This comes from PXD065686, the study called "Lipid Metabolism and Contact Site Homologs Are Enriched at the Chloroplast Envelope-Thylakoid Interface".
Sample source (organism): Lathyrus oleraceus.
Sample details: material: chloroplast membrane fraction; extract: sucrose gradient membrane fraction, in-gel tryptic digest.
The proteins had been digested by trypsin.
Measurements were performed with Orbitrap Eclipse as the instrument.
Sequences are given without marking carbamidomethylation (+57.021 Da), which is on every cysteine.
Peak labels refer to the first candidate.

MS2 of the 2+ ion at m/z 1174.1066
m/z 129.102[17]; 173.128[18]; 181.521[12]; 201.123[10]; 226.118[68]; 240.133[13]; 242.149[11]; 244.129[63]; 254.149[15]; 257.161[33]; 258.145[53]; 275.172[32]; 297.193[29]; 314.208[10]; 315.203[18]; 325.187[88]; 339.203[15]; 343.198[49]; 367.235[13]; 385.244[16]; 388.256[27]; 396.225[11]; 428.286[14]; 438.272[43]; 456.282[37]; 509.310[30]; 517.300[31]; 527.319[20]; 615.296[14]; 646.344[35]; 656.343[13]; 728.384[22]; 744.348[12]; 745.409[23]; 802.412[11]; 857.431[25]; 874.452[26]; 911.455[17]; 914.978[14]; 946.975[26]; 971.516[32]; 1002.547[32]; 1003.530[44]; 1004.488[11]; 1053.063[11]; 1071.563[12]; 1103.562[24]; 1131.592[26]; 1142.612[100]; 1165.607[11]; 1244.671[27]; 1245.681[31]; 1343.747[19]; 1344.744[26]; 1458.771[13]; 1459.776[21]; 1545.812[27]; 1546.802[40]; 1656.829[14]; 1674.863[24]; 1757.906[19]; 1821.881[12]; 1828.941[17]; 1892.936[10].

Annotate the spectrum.
mz,ion
325.187,b4-H2O
226.118,b3-H2O
244.129,b3
258.145,y2-NH3
343.198,b4
438.272,b5-H2O
456.282,b5
646.344,y5
257.161,y2-H2O
275.172,y2
1002.547,y8
1245.681,y10 13C
517.300,y4
509.310,b6-H2O
388.256,y3
1545.812,y13
1244.671,y10
874.452,y7
1344.744,y11 13C
1131.592,y9
857.431,y7-NH3
745.409,y6
728.384,y6-NH3
1459.776,y12 13C
527.319,b6
1343.747,y11
315.203,a4
173.128,internal TV-CO
129.102,y1-H2O
385.244,internal ATVL
1656.829,y14-NH3
428.286,a5
1458.771,y12
656.343,b7-H2O
242.149,internal IQ
802.412,b8
201.123,internal TV
314.208,internal TVL

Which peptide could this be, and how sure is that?
AATVLAM[Oxidation]QSDVLEKEVEEIQK [99%]

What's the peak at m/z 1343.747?
The ion at m/z 1343.747 is y11, corresponding to the last 11 residues (VLEKEVEEIQK), charge 1+.

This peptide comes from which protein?
Transmembrane protein (KIW84_071498, A0A9D4ZTS6, Pisum sativum), residues 201 to 221.

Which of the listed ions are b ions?
b3, b4, b5, b6 and b8.

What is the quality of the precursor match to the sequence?
Theoretical m/z 1174.1067; mass error -0.1 ppm.